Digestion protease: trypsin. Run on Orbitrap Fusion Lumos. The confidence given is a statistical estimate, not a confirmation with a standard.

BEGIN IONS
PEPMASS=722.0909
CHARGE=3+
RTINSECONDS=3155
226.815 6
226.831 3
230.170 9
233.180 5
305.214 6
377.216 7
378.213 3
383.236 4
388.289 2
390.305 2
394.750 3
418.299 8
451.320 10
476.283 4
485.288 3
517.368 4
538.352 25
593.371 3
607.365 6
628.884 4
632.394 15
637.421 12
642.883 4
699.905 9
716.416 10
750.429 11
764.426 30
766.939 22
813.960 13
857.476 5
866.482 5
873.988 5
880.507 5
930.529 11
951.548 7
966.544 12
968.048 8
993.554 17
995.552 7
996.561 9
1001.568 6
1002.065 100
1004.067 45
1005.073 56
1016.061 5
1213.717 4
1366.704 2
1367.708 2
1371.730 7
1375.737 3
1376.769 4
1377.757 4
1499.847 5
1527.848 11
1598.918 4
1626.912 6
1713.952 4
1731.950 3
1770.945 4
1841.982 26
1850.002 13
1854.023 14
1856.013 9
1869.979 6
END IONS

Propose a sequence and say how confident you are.
(+304.21)-LVDRPTVQANEVSK(+304.21) (prob. 0.99)

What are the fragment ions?
tag ion = 305.21 | a1 = 390.31 | b4²⁺ = 394.75 | b1 = 418.30 | y1 = 451.32 | b6-NH3²⁺ = 485.29 | b2 = 517.37 | y2 = 538.35 | b8²⁺ = 607.37 | b3 = 632.39 | y3 = 637.42 | b9²⁺ = 642.88 | b10²⁺ = 699.91 | prec-NH3³⁺ = 716.42 | b11²⁺ = 764.43 | y11²⁺ = 766.94 | b12²⁺ = 813.96 | b13²⁺ = 857.48 | y13²⁺ = 873.99 | y5 = 880.51 | y6 = 951.55 | b8 = 1213.72 | y10 = 1376.77 | a11 = 1499.85 | b11 = 1527.85 | a12 = 1598.92 | b12 = 1626.91 | b13 = 1713.95

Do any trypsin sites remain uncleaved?
Zero missed sites.

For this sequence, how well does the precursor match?
The theoretical value, m/z 722.0909, yields a relative error of 0.0 ppm.

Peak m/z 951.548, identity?
m/z 951.548 represents y6, namely the last 6 residues (ANEVSK), charge 1+.